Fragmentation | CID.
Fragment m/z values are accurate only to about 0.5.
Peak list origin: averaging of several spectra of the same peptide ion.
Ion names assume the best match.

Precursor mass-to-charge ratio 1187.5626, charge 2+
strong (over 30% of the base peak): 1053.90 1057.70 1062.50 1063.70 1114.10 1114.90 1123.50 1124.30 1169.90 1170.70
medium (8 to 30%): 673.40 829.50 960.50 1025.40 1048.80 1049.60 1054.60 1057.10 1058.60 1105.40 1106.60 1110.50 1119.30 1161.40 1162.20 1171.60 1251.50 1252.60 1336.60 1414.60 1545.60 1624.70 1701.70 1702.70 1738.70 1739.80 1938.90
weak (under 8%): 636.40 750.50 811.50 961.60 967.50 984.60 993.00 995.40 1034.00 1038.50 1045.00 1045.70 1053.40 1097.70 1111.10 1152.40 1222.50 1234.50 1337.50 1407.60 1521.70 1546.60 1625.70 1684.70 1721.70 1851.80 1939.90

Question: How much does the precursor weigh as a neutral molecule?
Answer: 2373.111 Da, found by subtracting 1.00728 from the m/z and multiplying the difference by 2.

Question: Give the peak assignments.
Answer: 673.40 (y5), 829.50 (y6), 960.50 (y7), 1123.50 (y8), 1222.50 (y9), 1336.60 (y10), 1407.60 (y11), 1521.70 (y12), 1624.70 (y13), 1738.70 (y14), 1851.80 (y15), 1938.90 (y16), 1034.00 (y17^2+), 1062.50 (y18^2+), 1119.30 (y19^2+), 636.40 (b6), 750.50 (b7), 967.50 (b9), 1038.50 (b10), 1152.40 (b11), 1251.50 (b12), 1414.60 (b13), 1545.60 (b14), 1701.70 (b15), 993.00 (b17^2+), 1057.70 (b18^2+), 1114.90 (b19^2+), 811.50 (y6-H2O), 1721.70 (y14-NH3), 1053.40 (y18-H2O^2+), 1234.50 (b12-NH3), 1684.70 (b15-NH3), 1105.40 (y8-H2O or b19-H2O^2+), 961.60 (y7 isotope), 1124.30 (y8 isotope), 1252.60 (b12 isotope), 1337.50 (y10 isotope), 1546.60 (b14 isotope), 1625.70 (y13 isotope), 1702.70 (b15 isotope), 1739.80 (y14 isotope), 1939.90 (y16 isotope)

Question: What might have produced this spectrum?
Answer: HLGQSLNCNANVYMRPWENK [0.99]

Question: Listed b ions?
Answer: b6, b7, b9, b10, b11, b12, b13, b14, b15, b17, b18 and b19.

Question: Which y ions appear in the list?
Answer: y5, y6, y7, y8, y9, y10, y11, y12, y13, y14, y15, y16, y17, y18 and y19.